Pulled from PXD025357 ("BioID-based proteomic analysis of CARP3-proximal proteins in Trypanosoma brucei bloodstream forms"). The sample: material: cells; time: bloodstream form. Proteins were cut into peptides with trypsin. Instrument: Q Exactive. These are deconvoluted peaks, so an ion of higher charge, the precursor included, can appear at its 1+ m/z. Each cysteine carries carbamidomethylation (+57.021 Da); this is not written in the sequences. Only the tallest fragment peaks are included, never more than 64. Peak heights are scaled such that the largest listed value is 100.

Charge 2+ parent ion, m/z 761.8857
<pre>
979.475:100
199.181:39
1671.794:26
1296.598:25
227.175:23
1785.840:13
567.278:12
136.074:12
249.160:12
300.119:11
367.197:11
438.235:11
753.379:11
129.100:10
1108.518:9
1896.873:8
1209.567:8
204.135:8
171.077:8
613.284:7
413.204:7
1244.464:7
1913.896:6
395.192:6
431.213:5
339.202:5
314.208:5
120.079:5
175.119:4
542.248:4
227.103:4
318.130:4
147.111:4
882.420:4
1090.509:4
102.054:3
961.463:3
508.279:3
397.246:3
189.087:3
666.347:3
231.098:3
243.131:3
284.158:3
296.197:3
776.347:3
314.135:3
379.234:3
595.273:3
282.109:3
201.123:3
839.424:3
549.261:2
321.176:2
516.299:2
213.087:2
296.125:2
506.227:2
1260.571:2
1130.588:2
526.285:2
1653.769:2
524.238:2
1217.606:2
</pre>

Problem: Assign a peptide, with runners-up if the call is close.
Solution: LLSTEPESVEAYGK (99%)

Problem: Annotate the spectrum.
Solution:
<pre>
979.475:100 [y9]
199.181:39 [a2]
1671.794:26 [?]
1296.598:25 [y12]
227.175:23 [b2]
1785.840:13 [?]
567.278:12 [y5]
136.074:12 [immonium Y]
249.160:12 [?]
300.119:11 [STE-H2O internal]
367.197:11 [y3]
438.235:11 [y4]
753.379:11 [y7]
129.100:10 [?]
1108.518:9 [y10]
1896.873:8 [?]
1209.567:8 [y11]
204.135:8 [y2]
171.077:8 [ST-H2O internal]
613.284:7 [PESVEA internal]
413.204:7 [PESV internal]
1244.464:7 [?]
1913.896:6 [?]
395.192:6 [?]
431.213:5 [LSTE internal]
339.202:5 [?]
314.208:5 [b3]
120.079:5 [?]
175.119:4 [?]
542.248:4 [PESVE internal]
227.103:4 [EP internal]
318.130:4 [STE internal]
147.111:4 [y1]
882.420:4 [y8]
1090.509:4 [y10-H2O]
102.054:3 [immonium E]
961.463:3 [y9-H2O]
508.279:3 [?]
397.246:3 [b4-H2O]
189.087:3 [ST internal]
666.347:3 [y6]
231.098:3 [TE internal]
243.131:3 [?]
284.158:3 [?]
296.197:3 [b3-H2O]
776.347:3 [?]
314.135:3 [PES internal]
379.234:3 [?]
595.273:3 [?]
282.109:3 [?]
201.123:3 [LS internal]
839.424:3 [b8-H2O]
549.261:2 [?]
321.176:2 [?]
516.299:2 [?]
213.087:2 [TE-H2O internal]
296.125:2 [PES-H2O internal]
506.227:2 [?]
1260.571:2 [?]
1130.588:2 [?]
526.285:2 [b5-H2O]
1653.769:2 [?]
524.238:2 [?]
1217.606:2 [?]
</pre>

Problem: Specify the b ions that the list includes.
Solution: b2 and b3.

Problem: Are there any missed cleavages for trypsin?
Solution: Count: 0.

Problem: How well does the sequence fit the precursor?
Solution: The error is +0.4 ppm relative to the theoretical m/z of 761.8854.

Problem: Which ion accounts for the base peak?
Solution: m/z 979.475, ion y9, the last 9 residues (PESVEAYGK), charge 1+.